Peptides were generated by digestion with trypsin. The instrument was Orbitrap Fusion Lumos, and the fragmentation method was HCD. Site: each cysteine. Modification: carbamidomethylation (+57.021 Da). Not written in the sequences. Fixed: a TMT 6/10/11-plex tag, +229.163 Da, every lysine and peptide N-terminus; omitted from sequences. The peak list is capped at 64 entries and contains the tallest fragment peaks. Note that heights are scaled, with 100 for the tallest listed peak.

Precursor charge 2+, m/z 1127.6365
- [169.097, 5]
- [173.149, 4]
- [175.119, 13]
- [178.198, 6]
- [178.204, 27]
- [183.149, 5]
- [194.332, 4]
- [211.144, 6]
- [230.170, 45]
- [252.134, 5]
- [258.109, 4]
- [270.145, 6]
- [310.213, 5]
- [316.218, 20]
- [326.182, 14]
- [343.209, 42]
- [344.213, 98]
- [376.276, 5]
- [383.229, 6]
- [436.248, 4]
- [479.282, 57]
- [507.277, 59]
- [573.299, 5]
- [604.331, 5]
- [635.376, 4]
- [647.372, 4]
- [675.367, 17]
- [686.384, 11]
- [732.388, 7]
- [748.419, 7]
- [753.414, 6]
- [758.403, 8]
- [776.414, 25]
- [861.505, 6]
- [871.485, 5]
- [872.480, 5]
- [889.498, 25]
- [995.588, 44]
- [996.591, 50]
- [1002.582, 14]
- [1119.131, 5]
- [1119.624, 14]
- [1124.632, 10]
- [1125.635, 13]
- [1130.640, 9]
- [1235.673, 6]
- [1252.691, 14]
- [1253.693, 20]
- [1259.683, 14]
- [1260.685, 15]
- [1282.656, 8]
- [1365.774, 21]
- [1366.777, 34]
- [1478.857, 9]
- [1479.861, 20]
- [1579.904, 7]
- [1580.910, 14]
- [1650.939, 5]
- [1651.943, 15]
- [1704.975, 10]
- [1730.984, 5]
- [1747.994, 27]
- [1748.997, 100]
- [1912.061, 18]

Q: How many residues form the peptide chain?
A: 18 residues.

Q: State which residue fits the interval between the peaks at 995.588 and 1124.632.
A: The match is glutamate (E): gap 129.044, residue mass 129.043.

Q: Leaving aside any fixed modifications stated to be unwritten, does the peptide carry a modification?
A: No modifications to list.

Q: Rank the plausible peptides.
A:
#1 NYPATIIQEPLVLTEPAR (confidence 99%)

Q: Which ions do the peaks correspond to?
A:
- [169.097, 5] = internal-PA
- [173.149, 4] = unassigned
- [175.119, 13] = y1
- [178.198, 6] = unassigned
- [178.204, 27] = unassigned
- [183.149, 5] = internal-PL-CO
- [194.332, 4] = unassigned
- [211.144, 6] = internal-PL
- [230.170, 45] = tag ion
- [252.134, 5] = internal-PAT-H2O
- [258.109, 4] = internal-QE
- [270.145, 6] = internal-PAT
- [310.213, 5] = internal-PLV
- [316.218, 20] = a1
- [326.182, 14] = y3-NH3
- [343.209, 42] = y3
- [344.213, 98] = b1
- [376.276, 5] = unassigned
- [383.229, 6] = internal-PATI
- [436.248, 4] = unassigned
- [479.282, 57] = a2
- [507.277, 59] = b2
- [573.299, 5] = y5
- [604.331, 5] = b3
- [635.376, 4] = unassigned
- [647.372, 4] = a4
- [675.367, 17] = b4
- [686.384, 11] = y6
- [732.388, 7] = unassigned
- [748.419, 7] = a5
- [753.414, 6] = unassigned
- [758.403, 8] = b5-H2O
- [776.414, 25] = b5
- [861.505, 6] = a6
- [871.485, 5] = b6-H2O
- [872.480, 5] = b6-NH3
- [889.498, 25] = b6
- [995.588, 44] = y9
- [996.591, 50] = y9+i
- [1002.582, 14] = b7
- [1119.131, 5] = parent-NH3^2
- [1119.624, 14] = unassigned
- [1124.632, 10] = y10
- [1125.635, 13] = y10+i
- [1130.640, 9] = b8
- [1235.673, 6] = y11-NH3
- [1252.691, 14] = y11
- [1253.693, 20] = y11+i
- [1259.683, 14] = b9
- [1260.685, 15] = b9+i
- [1282.656, 8] = unassigned
- [1365.774, 21] = y12
- [1366.777, 34] = y12+i
- [1478.857, 9] = y13
- [1479.861, 20] = unassigned
- [1579.904, 7] = y14
- [1580.910, 14] = unassigned
- [1650.939, 5] = y15
- [1651.943, 15] = unassigned
- [1704.975, 10] = unassigned
- [1730.984, 5] = unassigned
- [1747.994, 27] = y16
- [1748.997, 100] = unassigned
- [1912.061, 18] = b15

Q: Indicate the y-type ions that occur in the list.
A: y1, y3, y5, y6, y9, y10, y11, y12, y13, y14, y15 and y16.

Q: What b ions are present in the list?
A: b1, b2, b3, b4, b5, b6, b7, b8, b9 and b15.

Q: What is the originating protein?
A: Dimethylglycine dehydrogenase, mitochondrial (Dmgdh, Q9DBT9), residues 830 to 847.

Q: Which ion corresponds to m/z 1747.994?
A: m/z 1747.994 is labelled y16, which refers to the last 16 residues (PATIIQEPLVLTEPAR), charge 1+.